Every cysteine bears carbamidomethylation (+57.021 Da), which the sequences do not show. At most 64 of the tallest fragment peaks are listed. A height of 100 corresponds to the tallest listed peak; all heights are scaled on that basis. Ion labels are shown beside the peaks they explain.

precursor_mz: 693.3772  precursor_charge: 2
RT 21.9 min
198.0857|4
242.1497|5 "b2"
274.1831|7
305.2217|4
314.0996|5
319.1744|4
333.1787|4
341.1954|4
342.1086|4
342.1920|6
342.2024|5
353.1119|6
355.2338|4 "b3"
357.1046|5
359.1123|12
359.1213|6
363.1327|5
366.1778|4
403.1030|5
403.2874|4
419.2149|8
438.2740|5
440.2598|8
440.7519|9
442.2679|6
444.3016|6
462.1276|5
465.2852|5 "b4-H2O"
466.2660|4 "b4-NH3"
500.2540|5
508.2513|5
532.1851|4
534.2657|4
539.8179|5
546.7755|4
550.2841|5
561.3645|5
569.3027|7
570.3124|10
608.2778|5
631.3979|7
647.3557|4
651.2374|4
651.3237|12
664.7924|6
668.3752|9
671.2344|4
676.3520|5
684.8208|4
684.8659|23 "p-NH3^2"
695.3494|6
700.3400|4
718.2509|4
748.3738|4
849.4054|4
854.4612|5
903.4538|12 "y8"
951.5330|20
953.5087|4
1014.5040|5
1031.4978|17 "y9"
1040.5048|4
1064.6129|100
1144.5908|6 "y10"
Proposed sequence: QLIQAEGLDDKR
Certainty: strong, 90%
Next best: nothing close
Theoretical neutral mass: 1384.7310 Da
Explained intensity: 15%
Bonds covered: 3 of 11
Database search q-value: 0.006
Protein match: DNA 3'-5' helicase (BruAb1_1408, Q57C96)
Position in protein: 164-175
Species: Brucella abortus
Measured neutral mass: 1384.740 Da
Order not shown by the fragments: Q1-L2, A5-R12

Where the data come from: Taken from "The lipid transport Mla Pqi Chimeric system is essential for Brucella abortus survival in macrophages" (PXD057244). Source organism: Brucella abortus. Recorded for this sample: material: cell lysate; extract: Strep-tag affinity pull-down of MpcA (MagStrep XT beads). Proteins were proteolysed with trypsin. Acquired on timsTOF Pro.